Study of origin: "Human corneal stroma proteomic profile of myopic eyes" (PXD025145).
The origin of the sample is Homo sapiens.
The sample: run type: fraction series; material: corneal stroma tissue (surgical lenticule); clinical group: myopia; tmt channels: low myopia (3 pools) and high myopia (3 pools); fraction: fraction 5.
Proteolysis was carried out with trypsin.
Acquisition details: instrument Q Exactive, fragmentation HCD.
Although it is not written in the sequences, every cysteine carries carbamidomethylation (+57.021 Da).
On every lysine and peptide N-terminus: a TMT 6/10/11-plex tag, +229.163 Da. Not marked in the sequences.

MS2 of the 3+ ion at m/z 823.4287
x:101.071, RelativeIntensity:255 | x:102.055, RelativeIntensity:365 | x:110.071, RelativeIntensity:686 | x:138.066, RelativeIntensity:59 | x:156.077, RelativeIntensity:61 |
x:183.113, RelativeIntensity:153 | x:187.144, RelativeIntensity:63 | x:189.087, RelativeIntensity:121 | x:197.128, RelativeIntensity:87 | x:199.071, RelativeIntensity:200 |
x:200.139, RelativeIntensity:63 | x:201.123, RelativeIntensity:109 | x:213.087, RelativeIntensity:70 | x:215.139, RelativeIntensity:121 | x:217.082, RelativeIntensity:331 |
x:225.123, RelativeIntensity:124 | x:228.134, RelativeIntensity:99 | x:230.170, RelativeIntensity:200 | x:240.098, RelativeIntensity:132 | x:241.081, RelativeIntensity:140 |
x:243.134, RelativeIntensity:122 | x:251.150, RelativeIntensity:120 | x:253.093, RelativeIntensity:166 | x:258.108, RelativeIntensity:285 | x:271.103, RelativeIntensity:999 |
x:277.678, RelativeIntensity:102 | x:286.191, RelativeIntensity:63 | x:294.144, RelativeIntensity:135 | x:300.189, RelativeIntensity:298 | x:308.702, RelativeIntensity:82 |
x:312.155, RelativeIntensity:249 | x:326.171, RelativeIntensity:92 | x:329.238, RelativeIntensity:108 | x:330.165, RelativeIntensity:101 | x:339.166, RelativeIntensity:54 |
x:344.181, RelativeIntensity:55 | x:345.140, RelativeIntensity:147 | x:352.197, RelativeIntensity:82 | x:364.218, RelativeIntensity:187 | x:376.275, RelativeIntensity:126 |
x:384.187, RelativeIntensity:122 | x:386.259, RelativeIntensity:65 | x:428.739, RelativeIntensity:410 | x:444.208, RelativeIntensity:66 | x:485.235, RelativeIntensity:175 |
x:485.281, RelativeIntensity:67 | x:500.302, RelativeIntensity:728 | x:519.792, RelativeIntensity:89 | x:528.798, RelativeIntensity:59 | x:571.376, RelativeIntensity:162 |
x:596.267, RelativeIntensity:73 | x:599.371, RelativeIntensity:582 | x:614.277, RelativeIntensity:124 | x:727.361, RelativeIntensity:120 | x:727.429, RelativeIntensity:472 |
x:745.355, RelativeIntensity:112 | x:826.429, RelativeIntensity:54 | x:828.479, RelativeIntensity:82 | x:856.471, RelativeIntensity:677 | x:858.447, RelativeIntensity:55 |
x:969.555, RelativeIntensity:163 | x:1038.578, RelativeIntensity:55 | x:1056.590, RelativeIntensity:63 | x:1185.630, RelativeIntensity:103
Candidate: VGNVQELSELSEQVLETLHD (99%)
Mods: only the fixed ones; Precursor error: -0.1 ppm; Explained intensity: 81%; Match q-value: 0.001; Organism: Homo sapiens; Measured neutral mass: 2467.264 Da; Stretches of unproven order: L10-Q13, H19-D20
Marked peaks:
271.103  y2
384.187  y3
485.235  y4
614.277  y5
727.361  y6
826.429  y7
329.238  b1
386.259  b2
500.302  b3
599.371  b4
727.429  b5
856.471  b6
969.555  b7
1056.590  b8
1185.630  b9
253.093  y2-H2O
596.267  y5-H2O
1038.578  b8-H2O
571.376  a4
828.479  a6
183.113  internal LS-H2O
187.144  internal TL-CO
189.087  internal SE-CO
197.128  internal TL-H2O
199.071  internal SE-H2O
200.139  internal VQ-CO
201.123  internal LS
215.139  internal TL
217.082  internal SE
225.123  internal EL-H2O
228.134  internal VQ
240.098  internal QE-H2O
243.134  internal EL
251.150  internal LH
258.108  internal QE
312.155  internal ELS-H2O
326.171  internal LET-H2O
330.165  internal ELS
344.181  internal LET
345.140  internal SEQ
352.197  internal TLH
444.208  internal SEQV
101.071  Imm-Q
102.055  Imm-E
110.071  Imm-H
230.170  cleaved tag